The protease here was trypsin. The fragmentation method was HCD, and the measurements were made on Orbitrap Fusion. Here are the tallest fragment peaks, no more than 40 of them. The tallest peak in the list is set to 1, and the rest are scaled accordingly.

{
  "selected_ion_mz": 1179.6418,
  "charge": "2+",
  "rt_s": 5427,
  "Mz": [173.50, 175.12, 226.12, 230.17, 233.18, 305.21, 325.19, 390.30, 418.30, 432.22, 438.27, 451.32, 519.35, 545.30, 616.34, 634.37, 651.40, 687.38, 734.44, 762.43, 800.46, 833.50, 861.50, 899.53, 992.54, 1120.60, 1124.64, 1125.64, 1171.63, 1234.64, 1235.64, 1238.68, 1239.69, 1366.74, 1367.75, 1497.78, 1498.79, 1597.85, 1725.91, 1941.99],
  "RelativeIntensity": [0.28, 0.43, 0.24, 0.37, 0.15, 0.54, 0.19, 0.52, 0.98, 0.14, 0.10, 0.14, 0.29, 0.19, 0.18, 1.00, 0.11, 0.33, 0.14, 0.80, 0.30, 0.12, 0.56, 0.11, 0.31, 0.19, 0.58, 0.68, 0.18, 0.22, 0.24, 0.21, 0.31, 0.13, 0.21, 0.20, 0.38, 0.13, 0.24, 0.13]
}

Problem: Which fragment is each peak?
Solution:
175.12: y1 +R
432.22: y3 +QE
545.30: y4 +L
616.34: y5 +A
687.38: y6 +A
800.46: y7 +L
899.53: y8 +V
1124.64: y10 +PQ
1238.68: y11 +N
1366.74: y12 +Q
1497.78: y13 +M
418.30: b1 +[TMTpro]-L
519.35: b2 +T
634.37: b3 +D
762.43: b4 +Q
861.50: b5 +V
992.54: b6 +M
1120.60: b7 +Q
1234.64: b8 +N
1725.91: b13-NH3
390.30: a1
734.44: a4
833.50: a5
226.12: PQ internal
325.19: PQV internal
438.27: PQVL internal
305.21: intact tag
1125.64: y10 13C
1235.64: b8 13C
1239.69: y11 13C
1367.75: y12 13C

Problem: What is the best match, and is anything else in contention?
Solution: [TMTpro]-LTDQVMQNPQVLAALQER 0.99

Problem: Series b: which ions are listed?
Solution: b1, b2, b3, b4, b5, b6, b7 and b8.